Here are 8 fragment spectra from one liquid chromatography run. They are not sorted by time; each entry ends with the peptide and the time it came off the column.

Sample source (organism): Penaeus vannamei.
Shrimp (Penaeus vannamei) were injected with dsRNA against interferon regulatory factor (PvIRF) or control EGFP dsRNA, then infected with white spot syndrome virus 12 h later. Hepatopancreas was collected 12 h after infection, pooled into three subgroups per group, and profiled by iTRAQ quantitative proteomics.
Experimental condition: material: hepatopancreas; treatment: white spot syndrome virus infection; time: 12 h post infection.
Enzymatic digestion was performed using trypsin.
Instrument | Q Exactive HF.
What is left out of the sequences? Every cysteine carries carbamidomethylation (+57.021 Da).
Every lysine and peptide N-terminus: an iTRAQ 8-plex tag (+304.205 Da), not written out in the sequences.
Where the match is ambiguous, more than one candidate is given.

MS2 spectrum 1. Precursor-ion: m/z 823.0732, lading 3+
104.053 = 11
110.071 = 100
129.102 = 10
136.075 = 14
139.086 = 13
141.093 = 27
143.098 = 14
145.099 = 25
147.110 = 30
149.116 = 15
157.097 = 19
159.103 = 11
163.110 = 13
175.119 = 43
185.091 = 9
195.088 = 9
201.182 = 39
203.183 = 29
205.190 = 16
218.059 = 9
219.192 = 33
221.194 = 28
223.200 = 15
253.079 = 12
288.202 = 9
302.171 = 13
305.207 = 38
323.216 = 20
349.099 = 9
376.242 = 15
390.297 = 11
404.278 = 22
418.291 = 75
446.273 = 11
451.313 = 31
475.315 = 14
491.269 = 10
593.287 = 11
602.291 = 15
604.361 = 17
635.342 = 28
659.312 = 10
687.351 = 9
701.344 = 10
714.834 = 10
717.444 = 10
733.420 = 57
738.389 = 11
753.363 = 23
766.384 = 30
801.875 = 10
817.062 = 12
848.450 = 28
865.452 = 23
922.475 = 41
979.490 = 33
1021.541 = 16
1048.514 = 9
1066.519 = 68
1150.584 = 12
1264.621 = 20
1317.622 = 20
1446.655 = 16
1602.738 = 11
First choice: IGCMVGVEGGHSMDSSLGTLR
Estimated probability: 99%
Labelled peaks:
104.053 = 11 = M immonium
110.071 = 100 = H immonium
129.102 = 10 = internal VG-CO
136.075 = 14 = n/a
139.086 = 13 = n/a
141.093 = 27 = n/a
143.098 = 14 = n/a
145.099 = 25 = n/a
147.110 = 30 = n/a
149.116 = 15 = n/a
157.097 = 19 = internal VG
159.103 = 11 = n/a
163.110 = 13 = n/a
175.119 = 43 = y1
185.091 = 9 = n/a
195.088 = 9 = internal GH
201.182 = 39 = n/a
203.183 = 29 = n/a
205.190 = 16 = n/a
218.059 = 9 = internal GC
219.192 = 33 = n/a
221.194 = 28 = n/a
223.200 = 15 = n/a
253.079 = 12 = n/a
288.202 = 9 = y2
302.171 = 13 = n/a
305.207 = 38 = n/a
323.216 = 20 = n/a
349.099 = 9 = internal GCM
376.242 = 15 = n/a
390.297 = 11 = a1
404.278 = 22 = n/a
418.291 = 75 = b1
446.273 = 11 = y4
451.313 = 31 = n/a
475.315 = 14 = b2
491.269 = 10 = n/a
593.287 = 11 = y11-H2O²⁺
602.291 = 15 = y11²⁺
604.361 = 17 = n/a
635.342 = 28 = b3
659.312 = 10 = y13²⁺
687.351 = 9 = n/a
701.344 = 10 = b11²⁺
714.834 = 10 = y14-H2O²⁺
717.444 = 10 = n/a
733.420 = 57 = y7
738.389 = 11 = a4
753.363 = 23 = n/a
766.384 = 30 = b4
801.875 = 10 = y16²⁺
817.062 = 12 = prec-H2O³⁺
848.450 = 28 = y8
865.452 = 23 = b5
922.475 = 41 = b6
979.490 = 33 = y9
1021.541 = 16 = b7
1048.514 = 9 = y10-H2O
1066.519 = 68 = y10
1150.584 = 12 = b8
1264.621 = 20 = b10
1317.622 = 20 = y13
1446.655 = 16 = y14
1602.738 = 11 = y16
RT: 44.3 min

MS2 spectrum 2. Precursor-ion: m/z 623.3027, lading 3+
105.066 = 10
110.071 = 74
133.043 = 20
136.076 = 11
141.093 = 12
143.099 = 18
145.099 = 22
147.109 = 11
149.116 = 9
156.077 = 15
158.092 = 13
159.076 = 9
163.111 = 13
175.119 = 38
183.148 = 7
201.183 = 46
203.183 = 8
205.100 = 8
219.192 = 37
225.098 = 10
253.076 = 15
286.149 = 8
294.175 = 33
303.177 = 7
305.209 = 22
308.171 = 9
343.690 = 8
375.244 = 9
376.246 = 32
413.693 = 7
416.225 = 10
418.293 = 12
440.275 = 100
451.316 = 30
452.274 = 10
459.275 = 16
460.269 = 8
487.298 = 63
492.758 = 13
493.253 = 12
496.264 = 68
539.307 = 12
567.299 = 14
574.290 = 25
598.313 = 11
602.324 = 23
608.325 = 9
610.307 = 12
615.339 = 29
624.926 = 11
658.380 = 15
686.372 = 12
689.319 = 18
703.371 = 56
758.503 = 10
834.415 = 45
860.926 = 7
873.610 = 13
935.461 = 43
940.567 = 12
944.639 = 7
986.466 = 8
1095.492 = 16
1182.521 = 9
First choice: FYASCTMTDALQR
Estimated probability: 99%
Labelled peaks:
105.066 = 10 = n/a
110.071 = 74 = n/a
133.043 = 20 = C(cam) immonium
136.076 = 11 = Y immonium
141.093 = 12 = n/a
143.099 = 18 = n/a
145.099 = 22 = n/a
147.109 = 11 = n/a
149.116 = 9 = n/a
156.077 = 15 = n/a
158.092 = 13 = y1-NH3
159.076 = 9 = n/a
163.111 = 13 = n/a
175.119 = 38 = y1
183.148 = 7 = n/a
201.183 = 46 = n/a
203.183 = 8 = n/a
205.100 = 8 = n/a
219.192 = 37 = n/a
225.098 = 10 = n/a
253.076 = 15 = n/a
286.149 = 8 = y2-NH3
294.175 = 33 = n/a
303.177 = 7 = y2
305.209 = 22 = n/a
308.171 = 9 = n/a
343.690 = 8 = n/a
375.244 = 9 = n/a
376.246 = 32 = n/a
413.693 = 7 = n/a
416.225 = 10 = n/a
418.293 = 12 = n/a
440.275 = 100 = n/a
451.316 = 30 = n/a
452.274 = 10 = b1
459.275 = 16 = n/a
460.269 = 8 = n/a
487.298 = 63 = y4
492.758 = 13 = n/a
493.253 = 12 = n/a
496.264 = 68 = n/a
539.307 = 12 = n/a
567.299 = 14 = n/a
574.290 = 25 = n/a
598.313 = 11 = n/a
602.324 = 23 = y5
608.325 = 9 = n/a
610.307 = 12 = n/a
615.339 = 29 = b2
624.926 = 11 = n/a
658.380 = 15 = a3
686.372 = 12 = b3
689.319 = 18 = n/a
703.371 = 56 = y6
758.503 = 10 = n/a
834.415 = 45 = y7
860.926 = 7 = n/a
873.610 = 13 = n/a
935.461 = 43 = y8
940.567 = 12 = n/a
944.639 = 7 = n/a
986.466 = 8 = n/a
1095.492 = 16 = y9
1182.521 = 9 = y10
RT: 34.5 min

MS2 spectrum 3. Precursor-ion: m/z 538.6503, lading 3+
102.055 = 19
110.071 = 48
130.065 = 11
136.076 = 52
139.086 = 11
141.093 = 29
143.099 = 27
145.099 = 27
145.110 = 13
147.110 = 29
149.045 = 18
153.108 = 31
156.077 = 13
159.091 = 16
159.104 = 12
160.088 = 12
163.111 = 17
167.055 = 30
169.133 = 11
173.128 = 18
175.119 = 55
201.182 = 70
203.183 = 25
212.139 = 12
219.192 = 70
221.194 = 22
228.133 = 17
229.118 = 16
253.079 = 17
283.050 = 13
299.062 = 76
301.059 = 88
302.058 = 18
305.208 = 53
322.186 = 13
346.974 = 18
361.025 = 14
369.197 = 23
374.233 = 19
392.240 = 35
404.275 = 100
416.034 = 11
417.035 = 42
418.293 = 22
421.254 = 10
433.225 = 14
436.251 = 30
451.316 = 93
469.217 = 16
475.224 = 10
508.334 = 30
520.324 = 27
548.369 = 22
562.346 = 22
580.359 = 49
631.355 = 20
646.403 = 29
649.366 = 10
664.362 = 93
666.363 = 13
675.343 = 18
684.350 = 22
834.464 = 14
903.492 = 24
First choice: MLDIGSLEK
Estimated probability: 98%
Labelled peaks:
102.055 = 19 = E immonium
110.071 = 48 = n/a
130.065 = 11 = n/a
136.076 = 52 = n/a
139.086 = 11 = n/a
141.093 = 29 = n/a
143.099 = 27 = n/a
145.099 = 27 = n/a
145.110 = 13 = n/a
147.110 = 29 = n/a
149.045 = 18 = n/a
153.108 = 31 = n/a
156.077 = 13 = n/a
159.091 = 16 = n/a
159.104 = 12 = n/a
160.088 = 12 = n/a
163.111 = 17 = n/a
167.055 = 30 = n/a
169.133 = 11 = n/a
173.128 = 18 = n/a
175.119 = 55 = n/a
201.182 = 70 = n/a
203.183 = 25 = n/a
212.139 = 12 = n/a
219.192 = 70 = n/a
221.194 = 22 = n/a
228.133 = 17 = n/a
229.118 = 16 = n/a
253.079 = 17 = n/a
283.050 = 13 = n/a
299.062 = 76 = n/a
301.059 = 88 = n/a
302.058 = 18 = n/a
305.208 = 53 = n/a
322.186 = 13 = n/a
346.974 = 18 = n/a
361.025 = 14 = n/a
369.197 = 23 = n/a
374.233 = 19 = n/a
392.240 = 35 = n/a
404.275 = 100 = n/a
416.034 = 11 = n/a
417.035 = 42 = n/a
418.293 = 22 = n/a
421.254 = 10 = n/a
433.225 = 14 = n/a
436.251 = 30 = b1
451.316 = 93 = y1
469.217 = 16 = n/a
475.224 = 10 = n/a
508.334 = 30 = n/a
520.324 = 27 = n/a
548.369 = 22 = n/a
562.346 = 22 = y2-H2O
580.359 = 49 = y2
631.355 = 20 = n/a
646.403 = 29 = n/a
649.366 = 10 = n/a
664.362 = 93 = b3
666.363 = 13 = n/a
675.343 = 18 = n/a
684.350 = 22 = n/a
834.464 = 14 = b5
903.492 = 24 = b6-H2O
RT: 46.8 min

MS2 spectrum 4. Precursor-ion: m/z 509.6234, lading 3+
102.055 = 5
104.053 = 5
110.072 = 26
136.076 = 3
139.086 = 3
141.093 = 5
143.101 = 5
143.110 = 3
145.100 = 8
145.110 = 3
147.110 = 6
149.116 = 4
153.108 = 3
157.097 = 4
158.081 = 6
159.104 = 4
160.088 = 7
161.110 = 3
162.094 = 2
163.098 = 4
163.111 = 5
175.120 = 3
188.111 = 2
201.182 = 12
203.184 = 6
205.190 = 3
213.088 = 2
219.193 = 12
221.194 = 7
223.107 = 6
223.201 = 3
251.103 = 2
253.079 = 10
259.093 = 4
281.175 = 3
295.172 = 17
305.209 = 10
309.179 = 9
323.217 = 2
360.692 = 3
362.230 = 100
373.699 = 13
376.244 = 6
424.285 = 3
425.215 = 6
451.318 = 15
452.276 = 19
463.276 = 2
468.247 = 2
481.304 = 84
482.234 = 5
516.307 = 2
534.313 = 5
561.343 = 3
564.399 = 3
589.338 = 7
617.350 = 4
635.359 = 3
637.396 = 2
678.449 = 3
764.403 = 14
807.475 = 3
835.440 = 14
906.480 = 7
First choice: FHMENIK
Estimated probability: 99%
Labelled peaks:
102.055 = 5 = E immonium
104.053 = 5 = M immonium
110.072 = 26 = H immonium
136.076 = 3 = n/a
139.086 = 3 = n/a
141.093 = 5 = n/a
143.101 = 5 = n/a
143.110 = 3 = n/a
145.100 = 8 = n/a
145.110 = 3 = n/a
147.110 = 6 = n/a
149.116 = 4 = n/a
153.108 = 3 = n/a
157.097 = 4 = n/a
158.081 = 6 = n/a
159.104 = 4 = n/a
160.088 = 7 = n/a
161.110 = 3 = n/a
162.094 = 2 = n/a
163.098 = 4 = n/a
163.111 = 5 = n/a
175.120 = 3 = n/a
188.111 = 2 = n/a
201.182 = 12 = n/a
203.184 = 6 = n/a
205.190 = 3 = n/a
213.088 = 2 = n/a
219.193 = 12 = n/a
221.194 = 7 = n/a
223.107 = 6 = n/a
223.201 = 3 = n/a
251.103 = 2 = n/a
253.079 = 10 = n/a
259.093 = 4 = n/a
281.175 = 3 = n/a
295.172 = 17 = b2²⁺
305.209 = 10 = cleaved tag
309.179 = 9 = n/a
323.217 = 2 = n/a
360.692 = 3 = b3²⁺
362.230 = 100 = n/a
373.699 = 13 = n/a
376.244 = 6 = n/a
424.285 = 3 = a1
425.215 = 6 = b4²⁺
451.318 = 15 = y1
452.276 = 19 = b1
463.276 = 2 = n/a
468.247 = 2 = n/a
481.304 = 84 = n/a
482.234 = 5 = b5²⁺
516.307 = 2 = n/a
534.313 = 5 = n/a
561.343 = 3 = a2
564.399 = 3 = y2
589.338 = 7 = b2
617.350 = 4 = n/a
635.359 = 3 = n/a
637.396 = 2 = n/a
678.449 = 3 = y3
764.403 = 14 = n/a
807.475 = 3 = y4
835.440 = 14 = n/a
906.480 = 7 = n/a
RT: 32.3 min

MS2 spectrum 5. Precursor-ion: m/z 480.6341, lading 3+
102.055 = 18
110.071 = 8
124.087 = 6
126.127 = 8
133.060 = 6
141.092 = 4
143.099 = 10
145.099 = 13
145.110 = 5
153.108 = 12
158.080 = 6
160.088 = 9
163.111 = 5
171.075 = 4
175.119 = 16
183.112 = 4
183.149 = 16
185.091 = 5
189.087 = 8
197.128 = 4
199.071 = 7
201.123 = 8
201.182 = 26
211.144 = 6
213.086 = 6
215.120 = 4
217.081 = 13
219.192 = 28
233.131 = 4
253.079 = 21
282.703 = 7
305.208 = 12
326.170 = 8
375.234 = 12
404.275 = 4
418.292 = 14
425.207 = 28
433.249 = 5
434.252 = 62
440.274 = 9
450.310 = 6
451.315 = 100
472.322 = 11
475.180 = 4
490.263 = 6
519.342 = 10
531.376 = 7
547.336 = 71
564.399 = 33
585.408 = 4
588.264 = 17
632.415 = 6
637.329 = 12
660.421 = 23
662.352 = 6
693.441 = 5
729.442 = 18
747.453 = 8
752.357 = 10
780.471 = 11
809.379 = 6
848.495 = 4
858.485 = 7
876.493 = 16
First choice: ELLSEIK
Estimated probability: 95%
Labelled peaks:
102.055 = 18 = E immonium
110.071 = 8 = n/a
124.087 = 6 = n/a
126.127 = 8 = n/a
133.060 = 6 = n/a
141.092 = 4 = n/a
143.099 = 10 = n/a
145.099 = 13 = n/a
145.110 = 5 = n/a
153.108 = 12 = n/a
158.080 = 6 = n/a
160.088 = 9 = n/a
163.111 = 5 = n/a
171.075 = 4 = n/a
175.119 = 16 = n/a
183.112 = 4 = internal LS-H2O
183.149 = 16 = n/a
185.091 = 5 = n/a
189.087 = 8 = internal SE-CO
197.128 = 4 = n/a
199.071 = 7 = internal SE-H2O
201.123 = 8 = internal LS
201.182 = 26 = n/a
211.144 = 6 = n/a
213.086 = 6 = n/a
215.120 = 4 = n/a
217.081 = 13 = internal SE
219.192 = 28 = n/a
233.131 = 4 = n/a
253.079 = 21 = n/a
282.703 = 7 = y2²⁺
305.208 = 12 = cleaved tag
326.170 = 8 = n/a
375.234 = 12 = n/a
404.275 = 4 = n/a
418.292 = 14 = n/a
425.207 = 28 = n/a
433.249 = 5 = n/a
434.252 = 62 = b1
440.274 = 9 = n/a
450.310 = 6 = n/a
451.315 = 100 = y1
472.322 = 11 = n/a
475.180 = 4 = n/a
490.263 = 6 = n/a
519.342 = 10 = a2
531.376 = 7 = n/a
547.336 = 71 = b2
564.399 = 33 = y2
585.408 = 4 = n/a
588.264 = 17 = n/a
632.415 = 6 = n/a
637.329 = 12 = n/a
660.421 = 23 = b3
662.352 = 6 = n/a
693.441 = 5 = y3
729.442 = 18 = b4-H2O
747.453 = 8 = b4
752.357 = 10 = n/a
780.471 = 11 = y4
809.379 = 6 = n/a
848.495 = 4 = a5
858.485 = 7 = b5-H2O
876.493 = 16 = b5
RT: 41.5 min

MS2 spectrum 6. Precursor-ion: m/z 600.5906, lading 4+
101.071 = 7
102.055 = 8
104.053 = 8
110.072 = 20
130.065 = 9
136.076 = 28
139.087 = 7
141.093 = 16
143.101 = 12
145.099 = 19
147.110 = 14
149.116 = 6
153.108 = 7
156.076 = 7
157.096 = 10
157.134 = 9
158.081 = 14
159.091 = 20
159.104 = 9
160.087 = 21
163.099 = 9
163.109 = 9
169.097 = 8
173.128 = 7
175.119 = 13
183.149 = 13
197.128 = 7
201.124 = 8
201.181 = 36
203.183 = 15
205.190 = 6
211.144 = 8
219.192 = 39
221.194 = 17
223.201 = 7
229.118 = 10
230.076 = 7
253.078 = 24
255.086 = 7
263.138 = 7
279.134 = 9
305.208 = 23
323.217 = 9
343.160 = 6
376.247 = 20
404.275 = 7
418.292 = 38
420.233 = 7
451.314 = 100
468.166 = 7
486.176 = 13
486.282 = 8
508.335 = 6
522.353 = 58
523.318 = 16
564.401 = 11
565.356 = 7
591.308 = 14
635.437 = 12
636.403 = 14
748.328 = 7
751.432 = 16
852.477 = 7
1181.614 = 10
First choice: AFLDTSNQIGGDVAAIAK
Estimated probability: 99%
Labelled peaks:
101.071 = 7 = Q immonium
102.055 = 8 = n/a
104.053 = 8 = n/a
110.072 = 20 = n/a
130.065 = 9 = n/a
136.076 = 28 = n/a
139.087 = 7 = n/a
141.093 = 16 = n/a
143.101 = 12 = n/a
145.099 = 19 = n/a
147.110 = 14 = n/a
149.116 = 6 = n/a
153.108 = 7 = n/a
156.076 = 7 = n/a
157.096 = 10 = n/a
157.134 = 9 = n/a
158.081 = 14 = n/a
159.091 = 20 = n/a
159.104 = 9 = n/a
160.087 = 21 = n/a
163.099 = 9 = n/a
163.109 = 9 = n/a
169.097 = 8 = n/a
173.128 = 7 = n/a
175.119 = 13 = n/a
183.149 = 13 = n/a
197.128 = 7 = n/a
201.124 = 8 = n/a
201.181 = 36 = n/a
203.183 = 15 = n/a
205.190 = 6 = n/a
211.144 = 8 = n/a
219.192 = 39 = n/a
221.194 = 17 = n/a
223.201 = 7 = n/a
229.118 = 10 = n/a
230.076 = 7 = internal GGD
253.078 = 24 = n/a
255.086 = 7 = n/a
263.138 = 7 = n/a
279.134 = 9 = n/a
305.208 = 23 = n/a
323.217 = 9 = n/a
343.160 = 6 = internal IGGD
376.247 = 20 = b1
404.275 = 7 = n/a
418.292 = 38 = n/a
420.233 = 7 = n/a
451.314 = 100 = y1
468.166 = 7 = n/a
486.176 = 13 = n/a
486.282 = 8 = n/a
508.335 = 6 = n/a
522.353 = 58 = y2
523.318 = 16 = b2
564.401 = 11 = n/a
565.356 = 7 = n/a
591.308 = 14 = n/a
635.437 = 12 = y3
636.403 = 14 = b3
748.328 = 7 = n/a
751.432 = 16 = b4
852.477 = 7 = b5
1181.614 = 10 = b8
RT: 49.3 min

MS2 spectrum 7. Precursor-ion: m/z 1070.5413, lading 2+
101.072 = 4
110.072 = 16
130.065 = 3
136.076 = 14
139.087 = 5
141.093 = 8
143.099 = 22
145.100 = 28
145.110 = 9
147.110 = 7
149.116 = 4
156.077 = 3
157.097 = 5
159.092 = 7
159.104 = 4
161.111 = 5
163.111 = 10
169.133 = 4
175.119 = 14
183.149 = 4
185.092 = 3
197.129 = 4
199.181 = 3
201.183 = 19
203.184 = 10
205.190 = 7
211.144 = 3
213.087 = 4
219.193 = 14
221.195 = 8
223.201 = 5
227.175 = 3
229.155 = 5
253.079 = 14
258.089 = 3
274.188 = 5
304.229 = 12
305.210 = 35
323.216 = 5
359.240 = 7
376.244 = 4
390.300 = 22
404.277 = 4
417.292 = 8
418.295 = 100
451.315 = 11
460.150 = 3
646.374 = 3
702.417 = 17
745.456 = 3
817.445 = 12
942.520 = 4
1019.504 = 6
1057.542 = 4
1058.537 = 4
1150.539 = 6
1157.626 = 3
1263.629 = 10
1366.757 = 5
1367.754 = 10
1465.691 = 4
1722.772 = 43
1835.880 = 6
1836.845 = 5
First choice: IPCSDLMSDDITEALR
Estimated probability: 90%
Labelled peaks:
101.072 = 4 = n/a
110.072 = 16 = n/a
130.065 = 3 = n/a
136.076 = 14 = n/a
139.087 = 5 = n/a
141.093 = 8 = n/a
143.099 = 22 = n/a
145.100 = 28 = n/a
145.110 = 9 = n/a
147.110 = 7 = n/a
149.116 = 4 = n/a
156.077 = 3 = n/a
157.097 = 5 = n/a
159.092 = 7 = n/a
159.104 = 4 = n/a
161.111 = 5 = n/a
163.111 = 10 = n/a
169.133 = 4 = n/a
175.119 = 14 = y1
183.149 = 4 = n/a
185.092 = 3 = n/a
197.129 = 4 = n/a
199.181 = 3 = n/a
201.183 = 19 = n/a
203.184 = 10 = n/a
205.190 = 7 = n/a
211.144 = 3 = n/a
213.087 = 4 = n/a
219.193 = 14 = n/a
221.195 = 8 = n/a
223.201 = 5 = n/a
227.175 = 3 = n/a
229.155 = 5 = n/a
253.079 = 14 = n/a
258.089 = 3 = n/a
274.188 = 5 = n/a
304.229 = 12 = n/a
305.210 = 35 = n/a
323.216 = 5 = n/a
359.240 = 7 = y3
376.244 = 4 = n/a
390.300 = 22 = a1
404.277 = 4 = n/a
417.292 = 8 = n/a
418.295 = 100 = b1
451.315 = 11 = n/a
460.150 = 3 = internal PCSD
646.374 = 3 = n/a
702.417 = 17 = y6
745.456 = 3 = n/a
817.445 = 12 = y7
942.520 = 4 = n/a
1019.504 = 6 = y9
1057.542 = 4 = n/a
1058.537 = 4 = n/a
1150.539 = 6 = y10
1157.626 = 3 = n/a
1263.629 = 10 = y11
1366.757 = 5 = n/a
1367.754 = 10 = n/a
1465.691 = 4 = y13
1722.772 = 43 = y15
1835.880 = 6 = n/a
1836.845 = 5 = n/a
RT: 52.2 min

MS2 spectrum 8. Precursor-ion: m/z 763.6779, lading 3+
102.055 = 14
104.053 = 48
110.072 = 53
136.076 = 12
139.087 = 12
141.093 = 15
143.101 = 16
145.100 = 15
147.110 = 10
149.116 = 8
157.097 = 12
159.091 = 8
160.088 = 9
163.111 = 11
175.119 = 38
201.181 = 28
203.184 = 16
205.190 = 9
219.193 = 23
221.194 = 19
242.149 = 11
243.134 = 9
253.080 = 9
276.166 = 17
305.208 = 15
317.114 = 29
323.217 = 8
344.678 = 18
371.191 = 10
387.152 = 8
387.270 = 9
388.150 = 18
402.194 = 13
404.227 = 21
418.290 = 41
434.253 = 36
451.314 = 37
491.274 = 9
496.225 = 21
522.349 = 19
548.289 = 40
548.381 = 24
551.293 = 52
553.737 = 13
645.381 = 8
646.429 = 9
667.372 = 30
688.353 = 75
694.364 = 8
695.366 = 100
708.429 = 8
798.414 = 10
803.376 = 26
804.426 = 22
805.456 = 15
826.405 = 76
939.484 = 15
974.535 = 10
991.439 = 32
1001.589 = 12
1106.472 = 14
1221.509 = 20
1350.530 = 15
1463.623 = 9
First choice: EGGFMLEDDGMDHFQTR
Estimated probability: 99%
Labelled peaks:
102.055 = 14 = E immonium
104.053 = 48 = M immonium
110.072 = 53 = H immonium
136.076 = 12 = n/a
139.087 = 12 = n/a
141.093 = 15 = n/a
143.101 = 16 = n/a
145.100 = 15 = n/a
147.110 = 10 = n/a
149.116 = 8 = n/a
157.097 = 12 = n/a
159.091 = 8 = n/a
160.088 = 9 = n/a
163.111 = 11 = n/a
175.119 = 38 = y1
201.181 = 28 = n/a
203.184 = 16 = n/a
205.190 = 9 = n/a
219.193 = 23 = n/a
221.194 = 19 = n/a
242.149 = 11 = n/a
243.134 = 9 = internal LE
253.080 = 9 = n/a
276.166 = 17 = y2
305.208 = 15 = n/a
317.114 = 29 = n/a
323.217 = 8 = n/a
344.678 = 18 = y5²⁺
371.191 = 10 = n/a
387.152 = 8 = n/a
387.270 = 9 = n/a
388.150 = 18 = n/a
402.194 = 13 = y6²⁺
404.227 = 21 = y3
418.290 = 41 = n/a
434.253 = 36 = b1
451.314 = 37 = n/a
491.274 = 9 = b2
496.225 = 21 = y8²⁺
522.349 = 19 = n/a
548.289 = 40 = b3
548.381 = 24 = n/a
551.293 = 52 = y4
553.737 = 13 = y9²⁺
645.381 = 8 = n/a
646.429 = 9 = n/a
667.372 = 30 = a4
688.353 = 75 = y5
694.364 = 8 = n/a
695.366 = 100 = b4
708.429 = 8 = n/a
798.414 = 10 = a5
803.376 = 26 = y6
804.426 = 22 = n/a
805.456 = 15 = n/a
826.405 = 76 = b5
939.484 = 15 = b6
974.535 = 10 = n/a
991.439 = 32 = y8
1001.589 = 12 = n/a
1106.472 = 14 = y9
1221.509 = 20 = y10
1350.530 = 15 = y11
1463.623 = 9 = y12
RT: 43.1 min